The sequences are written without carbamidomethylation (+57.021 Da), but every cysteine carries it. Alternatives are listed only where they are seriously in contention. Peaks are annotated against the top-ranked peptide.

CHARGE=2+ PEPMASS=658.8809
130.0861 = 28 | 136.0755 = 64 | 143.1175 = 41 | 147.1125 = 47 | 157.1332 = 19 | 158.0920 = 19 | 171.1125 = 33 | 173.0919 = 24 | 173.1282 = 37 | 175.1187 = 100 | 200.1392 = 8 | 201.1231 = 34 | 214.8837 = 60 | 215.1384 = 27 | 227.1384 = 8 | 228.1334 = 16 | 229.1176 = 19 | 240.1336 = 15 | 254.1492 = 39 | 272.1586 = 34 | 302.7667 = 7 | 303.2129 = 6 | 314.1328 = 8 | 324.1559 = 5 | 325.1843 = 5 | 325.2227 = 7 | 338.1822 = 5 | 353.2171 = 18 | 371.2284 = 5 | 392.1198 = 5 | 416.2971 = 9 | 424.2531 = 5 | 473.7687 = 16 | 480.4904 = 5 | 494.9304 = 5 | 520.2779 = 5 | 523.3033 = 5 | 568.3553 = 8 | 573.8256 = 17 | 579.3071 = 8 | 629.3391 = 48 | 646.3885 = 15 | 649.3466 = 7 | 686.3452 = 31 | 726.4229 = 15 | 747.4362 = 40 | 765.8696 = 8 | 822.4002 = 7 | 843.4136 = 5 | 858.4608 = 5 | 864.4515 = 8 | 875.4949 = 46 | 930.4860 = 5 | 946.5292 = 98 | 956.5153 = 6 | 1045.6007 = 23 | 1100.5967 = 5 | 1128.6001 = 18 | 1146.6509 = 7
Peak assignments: 130.0861 (y1-NH3), 143.1175 (a2), 147.1125 (y1), 171.1125 (b2), 173.1282 (int(TV-CO)), 201.1231 (int(TV)), 215.1384 (int(LT)), 254.1492 (b3-H2O), 272.1586 (b3), 303.2129 (y2), 353.2171 (b4-H2O), 371.2284 (b4), 416.2971 (y3), 424.2531 (b5-H2O), 473.7687 (y8++), 523.3033 (y9++), 573.8256 (y10++), 646.3885 (y5), 747.4362 (y6), 858.4608 (y7-NH3), 875.4949 (y7), 946.5292 (y8), 1045.6007 (y9), 1146.6509 (y10)
Top hit: GLTVAQTTELRK
Probability: 99%
Modifications: none
Formula: C56H101N17O19
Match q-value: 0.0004
Measured neutral mass: 1315.747 Da
Order taken from the database: G1-L2, T8-E9

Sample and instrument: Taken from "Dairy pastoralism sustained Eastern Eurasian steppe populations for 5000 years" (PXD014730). Recorded for this sample: organism: Homo sapiens (ancient); material: dental calculus; extract: demineralized, SP3 protein extraction. The proteins underwent trypsin digestion. Run on Q Exactive.